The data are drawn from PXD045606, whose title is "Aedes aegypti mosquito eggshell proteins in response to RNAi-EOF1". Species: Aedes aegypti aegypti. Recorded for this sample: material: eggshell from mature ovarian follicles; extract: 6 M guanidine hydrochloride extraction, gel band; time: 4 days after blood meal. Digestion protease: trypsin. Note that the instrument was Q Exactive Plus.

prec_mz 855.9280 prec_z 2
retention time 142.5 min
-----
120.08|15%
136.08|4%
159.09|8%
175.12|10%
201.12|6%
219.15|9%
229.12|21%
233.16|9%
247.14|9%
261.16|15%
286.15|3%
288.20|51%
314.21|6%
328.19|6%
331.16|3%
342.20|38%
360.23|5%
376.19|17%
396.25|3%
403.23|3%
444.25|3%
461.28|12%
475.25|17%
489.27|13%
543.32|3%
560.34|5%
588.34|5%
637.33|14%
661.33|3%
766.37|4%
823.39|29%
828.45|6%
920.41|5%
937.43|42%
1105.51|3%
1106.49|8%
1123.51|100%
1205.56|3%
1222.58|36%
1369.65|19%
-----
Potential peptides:
#1 LDIFVWNGESFDLR (prob. 0.99)
Mods: none
Chemical formula: C80H115N19O23
Intensity explained: 94%
Bond coverage: 11 of 13
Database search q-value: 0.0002
Protein: AAEL008829-PA (AaeL_AAEL008829, A0A1S4FKP5)
Position in protein: 425-438
Fragment ions:
-----
120.08|15% Imm-F
136.08|4% ?
159.09|8% Imm-W
175.12|10% y1
201.12|6% a2
219.15|9% int. FV-CO
229.12|21% b2
233.16|9% int. IF-CO
247.14|9% int. FV
261.16|15% int. IF
286.15|3% int. VW
288.20|51% y2
314.21|6% a3
328.19|6% ?
331.16|3% ?
342.20|38% b3
360.23|5% int. IFV
376.19|17% int. DIF
396.25|3% ?
403.23|3% y3
444.25|3% ?
461.28|12% a4
475.25|17% int. DIFV
489.27|13% b4
543.32|3% ?
560.34|5% a5
588.34|5% b5
637.33|14% y5
661.33|3% ?
766.37|4% y6
823.39|29% y7
828.45|6% ?
920.41|5% y8-NH3
937.43|42% y8
1105.51|3% y9-H2O
1106.49|8% y9-NH3
1123.51|100% y9
1205.56|3% y10-NH3
1222.58|36% y10
1369.65|19% y11
-----